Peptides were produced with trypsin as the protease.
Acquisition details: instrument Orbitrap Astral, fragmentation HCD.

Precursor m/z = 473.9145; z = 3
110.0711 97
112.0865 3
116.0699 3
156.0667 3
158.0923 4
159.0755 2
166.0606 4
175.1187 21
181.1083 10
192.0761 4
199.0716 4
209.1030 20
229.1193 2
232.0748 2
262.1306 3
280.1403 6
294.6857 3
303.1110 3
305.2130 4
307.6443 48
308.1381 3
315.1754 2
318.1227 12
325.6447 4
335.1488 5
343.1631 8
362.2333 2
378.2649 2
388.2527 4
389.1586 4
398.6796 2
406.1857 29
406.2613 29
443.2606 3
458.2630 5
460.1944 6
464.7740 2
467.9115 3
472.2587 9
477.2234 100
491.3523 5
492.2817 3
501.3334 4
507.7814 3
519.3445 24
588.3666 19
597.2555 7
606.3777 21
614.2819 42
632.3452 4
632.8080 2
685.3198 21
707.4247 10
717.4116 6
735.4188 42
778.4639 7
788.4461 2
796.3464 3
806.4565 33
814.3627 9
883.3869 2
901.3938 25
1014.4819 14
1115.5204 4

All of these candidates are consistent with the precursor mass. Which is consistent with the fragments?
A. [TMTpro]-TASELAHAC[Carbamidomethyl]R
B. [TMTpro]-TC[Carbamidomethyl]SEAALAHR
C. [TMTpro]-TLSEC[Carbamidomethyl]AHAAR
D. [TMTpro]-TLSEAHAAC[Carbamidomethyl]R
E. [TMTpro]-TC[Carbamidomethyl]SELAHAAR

It's D: [TMTpro]-TLSEAHAAC[Carbamidomethyl]R.

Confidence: very high
Peak annotations: 110.0711 is imm(H) | 112.0865 is imm(R-NH3) | 158.0923 is y1-NH3 | 175.1187 is y1 | 181.1083 is int AH-CO | 209.1030 is int AH | 232.0748 is int AC[Carbamidomethyl] | 280.1403 is int AHA | 303.1110 is int AAC[Carbamidomethyl] | 305.2130 is tag ion | 307.6443 is y5²⁺ | 318.1227 is y2-NH3 | 335.1488 is y2 | 343.1631 is y6²⁺ | 378.2649 is a1 | 389.1586 is y3-NH3 | 398.6796 is y7-H2O²⁺ | 406.1857 is y3 | 406.2613 is b1 | 460.1944 is y4-NH3 | 467.9115 is prec-H2O³⁺ | 472.2587 is b6²⁺ | 477.2234 is y4 | 491.3523 is a2 | 501.3334 is b2-H2O | 507.7814 is b7²⁺ | 519.3445 is b2 | 588.3666 is b3-H2O | 597.2555 is y5-NH3 | 606.3777 is b3 | 614.2819 is y5 | 685.3198 is y6 | 707.4247 is a4 | 717.4116 is b4-H2O | 735.4188 is b4 | 778.4639 is a5 | 788.4461 is b5-H2O | 796.3464 is y7-H2O | 806.4565 is b5 | 814.3627 is y7 | 883.3869 is y8-H2O | 901.3938 is y8 | 1014.4819 is y9